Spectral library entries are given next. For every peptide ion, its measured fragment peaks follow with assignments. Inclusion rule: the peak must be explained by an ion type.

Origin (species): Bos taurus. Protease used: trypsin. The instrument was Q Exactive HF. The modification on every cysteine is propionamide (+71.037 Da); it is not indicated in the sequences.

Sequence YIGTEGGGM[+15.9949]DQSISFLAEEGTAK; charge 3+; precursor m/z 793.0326
185.128 ... 5 (internal-LA)
201.123 ... 5 (y2-NH3)
207.113 ... 14 (internal-SF-CO)
218.149 ... 7 (y2)
235.107 ... 17 (internal-SF)
249.160 ... 61 (a2)
270.145 ... 17 (internal-SIS-H2O)
277.155 ... 25 (b2)
288.154 ... 15 (internal-SIS)
319.198 ... 6 (y3)
348.192 ... 5 (internal-ISF)
376.221 ... 23 (y4)
417.214 ... 6 (b4-H2O)
435.228 ... 9 (b4)
487.245 ... 6 (y5-H2O)
505.259 ... 25 (y5)
546.253 ... 7 (b5-H2O)
564.261 ... 10 (b5)
616.291 ... 9 (y6-H2O)
634.303 ... 33 (y6)
687.332 ... 8 (y7-H2O)
705.340 ... 100 (y7)
818.423 ... 54 (y8)
864.356 ... 6 (b9-H2O)
882.361 ... 8 (b9)
965.494 ... 40 (y9)
997.392 ... 13 (b10)
1034.511 ... 7 (y10-H2O)
1052.521 ... 90 (y10)
1125.444 ... 8 (b11)
1165.611 ... 13 (y11)
1194.459 ... 26 (b12-H2O)
1212.499 ... 10 (b12)
1252.638 ... 8 (y12)
1394.581 ... 9 (b14-H2O)
1395.592 ... 10 (b14-NH3)
Probability: 99%

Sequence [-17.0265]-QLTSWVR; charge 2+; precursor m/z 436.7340
72.081 ... 24 (immonium V)
74.060 ... 29 (immonium T)
84.044 ... 12 (a1)
86.097 ... 100 (immonium L/I)
101.071 ... 6 (immonium Q)
159.092 ... 7 (immonium W)
171.077 ... 6 (internal-TS-H2O)
175.119 ... 28 (y1)
189.085 ... 6 (internal-TS)
197.128 ... 12 (a2)
274.186 ... 19 (y2)
326.170 ... 7 (b3)
460.265 ... 28 (y3)
547.296 ... 19 (y4)
648.340 ... 7 (y5)
Probability: 99%